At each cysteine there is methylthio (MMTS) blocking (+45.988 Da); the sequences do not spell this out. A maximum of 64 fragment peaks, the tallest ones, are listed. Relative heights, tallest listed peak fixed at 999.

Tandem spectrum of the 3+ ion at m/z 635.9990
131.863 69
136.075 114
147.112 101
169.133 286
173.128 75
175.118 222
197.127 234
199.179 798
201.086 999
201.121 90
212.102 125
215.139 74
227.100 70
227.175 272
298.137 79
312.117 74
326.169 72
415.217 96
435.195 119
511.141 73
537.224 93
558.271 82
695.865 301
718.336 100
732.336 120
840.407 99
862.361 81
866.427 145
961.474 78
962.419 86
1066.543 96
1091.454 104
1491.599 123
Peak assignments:
- 147.112: y(1)
- 866.427: y(7)
- 1066.543: y(9)
- 695.865: y(12)^2
- 840.407: y(15)^2
- 227.175: b(2)
- 199.179: a(2)
Putative peptide: IISSDPNITVHHMSNLK
Match probability: 90%
PTMs: none | Molecular formula: C82H136N24O26S | Bond coverage: 5 of 16 | Observed mass: 1904.975 Da | Residues whose order the peaks leave open: S3-D5, P6-I8, T9-V10, H11-L16

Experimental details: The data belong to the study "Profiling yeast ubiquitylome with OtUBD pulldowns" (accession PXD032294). Sample from Saccharomyces cerevisiae. Conditions of this sample: material: whole cell lysate, affinity pulldown eluate; medium: YPD; time: mid-exponential phase. Proteins were subjected to digestion with trypsin. These spectra were measured on Q Exactive.